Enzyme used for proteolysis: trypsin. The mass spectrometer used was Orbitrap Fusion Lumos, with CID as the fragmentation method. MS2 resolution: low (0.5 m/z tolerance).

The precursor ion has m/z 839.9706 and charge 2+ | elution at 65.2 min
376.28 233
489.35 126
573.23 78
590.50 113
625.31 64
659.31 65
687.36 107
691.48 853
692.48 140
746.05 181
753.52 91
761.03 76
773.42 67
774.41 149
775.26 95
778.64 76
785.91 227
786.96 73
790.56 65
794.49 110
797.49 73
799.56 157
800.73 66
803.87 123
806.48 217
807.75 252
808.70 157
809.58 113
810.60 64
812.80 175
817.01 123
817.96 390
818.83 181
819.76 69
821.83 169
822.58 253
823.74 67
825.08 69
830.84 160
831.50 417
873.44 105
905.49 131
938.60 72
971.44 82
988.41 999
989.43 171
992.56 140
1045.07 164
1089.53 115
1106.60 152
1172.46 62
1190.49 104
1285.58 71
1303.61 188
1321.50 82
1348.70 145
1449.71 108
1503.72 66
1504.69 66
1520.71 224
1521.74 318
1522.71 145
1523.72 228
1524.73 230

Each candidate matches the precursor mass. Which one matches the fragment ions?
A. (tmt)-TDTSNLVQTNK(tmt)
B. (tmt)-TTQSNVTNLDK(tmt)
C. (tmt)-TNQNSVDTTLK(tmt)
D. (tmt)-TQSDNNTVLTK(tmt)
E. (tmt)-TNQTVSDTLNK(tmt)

The answer is C.

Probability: 0.99
Ion assignments: y1 376.28, y2 489.35, y3 590.50, y4 691.48, y5 806.48, y6 905.49, y7 992.56, y8 1106.60, y10 1348.70, b3 573.23, b4 687.36, b5 774.41, b6 873.44, b7 988.41, b8 1089.53, b9 1190.49, b10 1303.61, b7-NH3 971.44, b9-H2O 1172.46, b10-H2O 1285.58, a4 659.31, precursor-H2O++ 830.84, y4 13C 692.48, b5 13C 775.26, b7 13C 989.43